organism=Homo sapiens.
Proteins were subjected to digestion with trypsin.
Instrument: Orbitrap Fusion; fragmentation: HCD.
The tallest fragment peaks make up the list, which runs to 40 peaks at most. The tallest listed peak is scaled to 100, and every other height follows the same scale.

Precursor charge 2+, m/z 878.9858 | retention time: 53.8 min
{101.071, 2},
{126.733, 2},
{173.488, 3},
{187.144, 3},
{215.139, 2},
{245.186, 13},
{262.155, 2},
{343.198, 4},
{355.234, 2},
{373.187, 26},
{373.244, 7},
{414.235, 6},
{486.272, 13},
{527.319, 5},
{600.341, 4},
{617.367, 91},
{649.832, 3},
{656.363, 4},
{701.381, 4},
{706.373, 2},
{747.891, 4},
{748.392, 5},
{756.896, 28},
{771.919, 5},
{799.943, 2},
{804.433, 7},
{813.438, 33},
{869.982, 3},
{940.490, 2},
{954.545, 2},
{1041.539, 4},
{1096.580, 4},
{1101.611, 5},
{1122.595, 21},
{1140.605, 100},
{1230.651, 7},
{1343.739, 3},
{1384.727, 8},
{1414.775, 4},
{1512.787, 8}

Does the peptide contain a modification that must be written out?
None to report.

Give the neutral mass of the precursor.
Take the m/z, subtract 1.00728, multiply what remains by 2, and you get 1755.957 Da.

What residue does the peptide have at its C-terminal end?
L/I, that is, leucine or isoleucine.

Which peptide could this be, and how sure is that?
TLQALEFHTVPFQLL [99%]

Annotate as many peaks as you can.
1140.605 b10 | 617.367 y5 | 813.438 b14 2+ | 756.896 b13 2+ | 373.187 internal PFQ | 1122.595 b10-H2O | 486.272 internal PFQL | 245.186 y2 | 1512.787 b13 | 1384.727 b12 | 804.433 b14-H2O 2+ | 373.244 y3 | 1230.651 y10 | 414.235 b4 | 527.319 b5 | 1101.611 y9 | 771.919 y13 2+ | 748.392 b13-H2O 2+ iso1 | 343.198 b3 | 656.363 b6 | 747.891 b13-H2O 2+ | 600.341 y5-NH3 | 1414.775 y12 | 1041.539 b9 | 1343.739 y11 | 869.982 prec-H2O 2+ | 187.144 a2 | 215.139 b2 | 355.234 y3-H2O | 954.545 y8 | 101.071 immonium Q | 940.490 b8

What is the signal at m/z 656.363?
Identity of m/z 656.363: b6 - the first 6 residues (TLQALE), charge 1+.

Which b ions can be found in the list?
b2, b3, b4, b5, b6, b8, b9, b10, b12, b13 and b14.

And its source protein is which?
Galectin-3-binding protein (LGALS3BP, Q08380), residues 377 to 391.